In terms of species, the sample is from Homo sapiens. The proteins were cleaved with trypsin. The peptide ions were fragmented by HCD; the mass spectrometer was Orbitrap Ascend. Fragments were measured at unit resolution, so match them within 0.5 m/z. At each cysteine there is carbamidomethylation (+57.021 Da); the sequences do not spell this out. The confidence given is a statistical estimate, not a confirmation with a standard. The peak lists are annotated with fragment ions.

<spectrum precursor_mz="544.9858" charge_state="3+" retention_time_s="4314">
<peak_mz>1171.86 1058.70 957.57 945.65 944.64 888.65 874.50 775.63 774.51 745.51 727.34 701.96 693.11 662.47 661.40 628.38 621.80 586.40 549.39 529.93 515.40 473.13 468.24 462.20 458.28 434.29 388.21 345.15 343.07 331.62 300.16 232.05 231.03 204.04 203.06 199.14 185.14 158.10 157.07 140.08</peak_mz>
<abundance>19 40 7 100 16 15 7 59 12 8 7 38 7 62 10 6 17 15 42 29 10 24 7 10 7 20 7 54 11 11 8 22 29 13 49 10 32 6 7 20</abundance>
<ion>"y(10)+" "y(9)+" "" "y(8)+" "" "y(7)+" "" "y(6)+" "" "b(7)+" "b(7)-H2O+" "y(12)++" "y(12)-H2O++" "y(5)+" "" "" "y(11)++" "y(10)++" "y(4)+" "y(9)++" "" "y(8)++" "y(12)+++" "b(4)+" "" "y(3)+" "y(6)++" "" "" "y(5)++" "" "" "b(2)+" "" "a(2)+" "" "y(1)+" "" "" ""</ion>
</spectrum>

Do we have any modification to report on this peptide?
Reportable modification: yes; a heavy SILAC label on K13 and a heavy SILAC label on R14.

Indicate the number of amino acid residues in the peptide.
14 residues.

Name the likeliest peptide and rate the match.
1. TECALLGLLLDLK[+8.0142]R[+10.0083]	0.99

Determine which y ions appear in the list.
y1, y3, y4, y5, y6, y7, y8, y9, y10, y11 and y12.

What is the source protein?
Plasma membrane calcium-transporting ATPase 1 (ATP2B1, P20020), residues 545 to 558.

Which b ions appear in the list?
b2, b4 and b7.